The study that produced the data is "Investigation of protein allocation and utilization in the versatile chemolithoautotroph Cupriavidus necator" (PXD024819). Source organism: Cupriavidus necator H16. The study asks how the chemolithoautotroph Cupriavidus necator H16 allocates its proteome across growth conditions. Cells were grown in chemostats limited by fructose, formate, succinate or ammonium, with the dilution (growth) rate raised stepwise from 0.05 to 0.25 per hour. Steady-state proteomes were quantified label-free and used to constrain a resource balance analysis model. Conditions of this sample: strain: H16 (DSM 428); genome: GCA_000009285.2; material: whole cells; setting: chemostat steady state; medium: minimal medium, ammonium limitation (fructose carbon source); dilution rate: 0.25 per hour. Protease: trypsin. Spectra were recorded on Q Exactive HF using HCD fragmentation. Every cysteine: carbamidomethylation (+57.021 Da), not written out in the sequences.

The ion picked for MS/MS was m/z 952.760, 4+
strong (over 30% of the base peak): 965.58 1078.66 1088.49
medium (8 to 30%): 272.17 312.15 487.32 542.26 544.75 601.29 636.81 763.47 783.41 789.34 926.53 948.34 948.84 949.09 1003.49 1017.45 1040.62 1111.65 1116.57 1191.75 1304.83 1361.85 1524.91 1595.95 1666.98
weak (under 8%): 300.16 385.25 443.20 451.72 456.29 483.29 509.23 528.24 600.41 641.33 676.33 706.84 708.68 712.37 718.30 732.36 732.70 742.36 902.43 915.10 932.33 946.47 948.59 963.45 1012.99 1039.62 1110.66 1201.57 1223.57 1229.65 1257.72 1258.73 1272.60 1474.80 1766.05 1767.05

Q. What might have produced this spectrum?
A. YPEDAAAAIDALAGTAPDVMVVAAYGLILPAEVLALPR 98%

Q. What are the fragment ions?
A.
ion	m/z
y2	272.17
y3	385.25
y4	456.29
y9	965.58
y9++	483.29
y10	1078.66
y11	1191.75
y12	1304.83
y13	1361.85
y14	1524.91
y15	1595.95
y16	1666.98
y17	1766.05
b7	718.30
b8	789.34
b9	902.43
b10	1017.45
b11	1088.49
b12	1201.57
b13	1272.60
AID internal	300.16
PDV internal	312.15
PDVM internal	443.20
PDVMV internal	542.26
PDVMVV internal	641.33
y17 M+1	1767.05

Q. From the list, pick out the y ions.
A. y2, y3, y4, y9, y10, y11, y12, y13, y14, y15, y16 and y17.